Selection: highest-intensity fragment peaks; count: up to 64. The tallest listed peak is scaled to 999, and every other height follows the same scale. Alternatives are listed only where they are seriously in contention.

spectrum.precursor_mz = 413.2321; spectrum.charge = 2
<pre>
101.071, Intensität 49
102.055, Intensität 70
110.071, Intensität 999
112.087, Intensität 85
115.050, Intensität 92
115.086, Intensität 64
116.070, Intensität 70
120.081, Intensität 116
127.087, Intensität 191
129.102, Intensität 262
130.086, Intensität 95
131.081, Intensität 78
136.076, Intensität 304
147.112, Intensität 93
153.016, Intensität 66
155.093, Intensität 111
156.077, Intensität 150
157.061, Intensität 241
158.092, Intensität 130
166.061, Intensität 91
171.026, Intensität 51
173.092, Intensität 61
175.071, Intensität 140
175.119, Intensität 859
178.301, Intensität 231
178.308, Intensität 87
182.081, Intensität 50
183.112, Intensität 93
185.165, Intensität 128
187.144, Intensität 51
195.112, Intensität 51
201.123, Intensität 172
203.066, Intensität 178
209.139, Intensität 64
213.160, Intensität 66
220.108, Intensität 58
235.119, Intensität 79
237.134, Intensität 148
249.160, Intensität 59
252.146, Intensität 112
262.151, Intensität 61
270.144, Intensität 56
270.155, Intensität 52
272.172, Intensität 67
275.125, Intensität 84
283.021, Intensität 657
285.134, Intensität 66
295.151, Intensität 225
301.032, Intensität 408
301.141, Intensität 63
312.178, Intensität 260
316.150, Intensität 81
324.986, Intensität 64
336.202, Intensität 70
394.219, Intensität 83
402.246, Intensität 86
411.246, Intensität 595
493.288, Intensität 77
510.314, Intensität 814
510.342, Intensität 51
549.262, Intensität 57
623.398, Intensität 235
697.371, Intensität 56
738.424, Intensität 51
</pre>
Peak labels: y1 at 175.119; y2 at 312.178; y3 at 411.246; y4 at 510.314; y5 at 623.398; y6 at 738.424; b2 at 203.066; b3 at 316.150; y1-NH3 at 158.092; y2-NH3 at 295.151; y3-NH3 at 394.219; y4-NH3 at 493.288; a2 at 175.071; internal IV-CO at 185.165; internal VH-CO at 209.139; internal IV at 213.160; internal VH at 237.134; internal VVH at 336.202; H immonium at 110.071; R-NH3 immonium at 112.087
Best candidate: SDIVVHR [firm, 99%]
PTMs: none
Calculated monoisotopic mass: 824.4505 Da
Matched intensity: 51%
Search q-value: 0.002
Observed mass: 824.450 Da
Stretches of unproven order: none

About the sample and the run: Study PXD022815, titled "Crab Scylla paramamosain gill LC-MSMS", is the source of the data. Derived from Scylla paramamosain. Digest: trypsin. Precursors were fragmented using HCD; instrument: Orbitrap Fusion Lumos.